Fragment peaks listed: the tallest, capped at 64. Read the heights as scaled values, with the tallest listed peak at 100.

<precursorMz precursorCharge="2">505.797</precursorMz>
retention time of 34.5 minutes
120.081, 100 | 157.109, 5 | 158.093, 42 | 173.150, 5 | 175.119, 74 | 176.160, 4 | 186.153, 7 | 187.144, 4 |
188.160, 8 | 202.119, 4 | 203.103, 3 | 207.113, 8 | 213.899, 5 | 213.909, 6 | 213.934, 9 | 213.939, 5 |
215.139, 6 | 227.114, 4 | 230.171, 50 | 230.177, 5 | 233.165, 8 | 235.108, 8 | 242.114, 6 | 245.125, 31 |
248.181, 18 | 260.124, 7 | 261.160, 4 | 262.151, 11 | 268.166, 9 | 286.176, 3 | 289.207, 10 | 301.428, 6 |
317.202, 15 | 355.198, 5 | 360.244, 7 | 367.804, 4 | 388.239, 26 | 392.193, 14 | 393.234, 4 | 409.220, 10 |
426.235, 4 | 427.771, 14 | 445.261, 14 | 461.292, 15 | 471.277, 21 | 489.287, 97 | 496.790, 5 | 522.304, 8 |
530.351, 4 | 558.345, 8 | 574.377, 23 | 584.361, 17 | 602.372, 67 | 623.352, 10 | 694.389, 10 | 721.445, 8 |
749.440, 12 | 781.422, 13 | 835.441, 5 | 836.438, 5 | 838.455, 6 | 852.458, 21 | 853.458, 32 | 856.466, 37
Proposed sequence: (tmt)-SATLFSR
How sure: 99%
Close rivals: none found
Explained intensity: 72%
Measured neutral mass: 1009.579 Da
Order taken from the database: none
Labelled peaks:
175.119	y1
262.151	y2
409.220	y3
522.304	y4
623.352	y5
694.389	y6
317.202	b1
388.239	b2
489.287	b3
602.372	b4
749.440	b5
157.109	y1-H2O
158.093	y1-NH3
245.125	y2-NH3
392.193	y3-NH3
471.277	b3-H2O
584.361	b4-H2O
289.207	a1
360.244	a2
461.292	a3
574.377	a4
721.445	a5
496.790	precursor-H2O++
187.144	internal-TL-CO
207.113	internal-FS-CO
215.139	internal-TL
233.165	internal-LF-CO
235.108	internal-FS
261.160	internal-LF
268.166	internal-ATL-H2O
286.176	internal-ATL
120.081	imm(F)
230.171	intact tag

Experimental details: The analysed material came from Mus musculus. Hippocampus extracted with RIPA; insoluble pellet in 8 M urea/2% SDS, in-gel digestion, TMT labeling, basic pH RP-HPLC into 80 fractions, 2.5 h C18 nanoLC gradient, Q Exactive HF data-dependent MS/MS. Digestion: trypsin. Instrument used: Q Exactive HF. Fragmentation used: HCD.